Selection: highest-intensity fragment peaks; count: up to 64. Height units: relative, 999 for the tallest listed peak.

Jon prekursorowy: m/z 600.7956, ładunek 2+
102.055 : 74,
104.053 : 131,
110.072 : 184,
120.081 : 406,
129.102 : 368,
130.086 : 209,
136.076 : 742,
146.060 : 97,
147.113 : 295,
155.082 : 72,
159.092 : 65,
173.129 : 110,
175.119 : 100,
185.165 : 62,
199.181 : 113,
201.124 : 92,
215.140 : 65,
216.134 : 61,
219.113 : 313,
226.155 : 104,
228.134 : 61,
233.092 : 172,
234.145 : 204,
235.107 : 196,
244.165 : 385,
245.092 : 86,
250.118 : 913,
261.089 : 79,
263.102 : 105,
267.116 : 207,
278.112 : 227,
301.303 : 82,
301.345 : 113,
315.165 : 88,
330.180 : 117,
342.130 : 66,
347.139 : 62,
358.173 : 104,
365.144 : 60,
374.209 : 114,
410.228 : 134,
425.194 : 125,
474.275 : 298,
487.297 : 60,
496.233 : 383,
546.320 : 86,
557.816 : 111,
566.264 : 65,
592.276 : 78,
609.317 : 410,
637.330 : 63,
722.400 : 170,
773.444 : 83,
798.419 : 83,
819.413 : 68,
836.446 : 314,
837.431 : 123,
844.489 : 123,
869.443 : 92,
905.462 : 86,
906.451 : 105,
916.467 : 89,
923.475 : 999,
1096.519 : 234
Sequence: NYSNLLAFCR
Match probability: 99%
PTMs: none | Species: Mus musculus | Neutral mass: 1199.577 Da | Order taken from the database: N1-Y2
Peak assignments: immonium F at 120.081 | immonium Y at 136.076 | y1 at 175.119 | int AF at 219.113 | int NL at 228.134 | a2 at 250.118 | b2-NH3 at 261.089 | b2 at 278.112 | int SNL at 315.165 | b3-H2O at 347.139 | b3 at 365.144 | y3 at 425.194 | y4 at 496.233 | b5 at 592.276 | y5 at 609.317 | y6 at 722.400 | y7-NH3 at 819.413 | y7 at 836.446 | b8-H2O at 905.462 | b8-NH3 at 906.451 | b8 at 923.475

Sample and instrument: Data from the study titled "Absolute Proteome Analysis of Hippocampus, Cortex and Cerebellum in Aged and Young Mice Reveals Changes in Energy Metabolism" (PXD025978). The sample comes from Mus musculus. Enzyme: trypsin. Mass spectrometer: Q Exactive HF. Fragmentation method: HCD.